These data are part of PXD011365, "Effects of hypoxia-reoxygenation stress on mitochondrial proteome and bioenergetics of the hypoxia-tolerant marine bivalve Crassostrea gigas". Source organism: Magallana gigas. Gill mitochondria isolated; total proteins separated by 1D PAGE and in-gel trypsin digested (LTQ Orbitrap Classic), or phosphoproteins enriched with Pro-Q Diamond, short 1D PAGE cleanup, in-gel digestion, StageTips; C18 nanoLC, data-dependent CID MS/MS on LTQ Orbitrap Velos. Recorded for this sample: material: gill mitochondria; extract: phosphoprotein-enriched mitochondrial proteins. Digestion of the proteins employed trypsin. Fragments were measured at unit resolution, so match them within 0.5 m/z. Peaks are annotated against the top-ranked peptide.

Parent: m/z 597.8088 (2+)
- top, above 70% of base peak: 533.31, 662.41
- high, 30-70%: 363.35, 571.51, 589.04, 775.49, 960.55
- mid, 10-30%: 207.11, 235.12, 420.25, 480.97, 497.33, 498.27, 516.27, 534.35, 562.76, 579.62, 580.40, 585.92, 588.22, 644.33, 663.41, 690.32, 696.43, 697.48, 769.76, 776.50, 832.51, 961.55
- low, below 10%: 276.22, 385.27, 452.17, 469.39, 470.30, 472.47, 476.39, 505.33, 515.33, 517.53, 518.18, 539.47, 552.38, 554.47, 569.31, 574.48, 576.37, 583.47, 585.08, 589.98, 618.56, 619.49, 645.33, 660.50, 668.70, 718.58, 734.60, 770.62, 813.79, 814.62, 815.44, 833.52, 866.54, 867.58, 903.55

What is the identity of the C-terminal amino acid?
Arginine, symbol R.

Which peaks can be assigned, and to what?
m/z 276.22: y2 +TR
m/z 363.35: y3 +S
m/z 476.39: y4 +L
m/z 533.31: y5 +G
m/z 662.41: y6 +E
m/z 775.49: y7 +I
m/z 903.55: y8 +Q
m/z 960.55: y9 +G
m/z 480.97: y9++
m/z 554.47: y10++ +F
m/z 235.12: b2 +SF
m/z 420.25: b4 +GQ
m/z 832.51: b8
m/z 516.27: b5-NH3
m/z 644.33: b6-H2O
m/z 207.11: a2
m/z 505.33: a5
m/z 515.33: b5-H2O or y5-H2O
m/z 589.04: p-H2O++
m/z 534.35: y5 isotope
m/z 663.41: y6 isotope
m/z 776.50: y7 isotope
m/z 833.52: b8 isotope
m/z 961.55: y9 isotope

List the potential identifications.
SFGQIEGLSTR - 99%

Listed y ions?
y2, y3, y4, y5, y6, y7, y8, y9 and y10.

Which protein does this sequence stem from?
Probable arginine--tRNA ligase, mitochondrial (CGI_10019203, K1Q462), residues 384 to 394 (not unique: other genes encoding it, 2).

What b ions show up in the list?
b2, b4 and b8.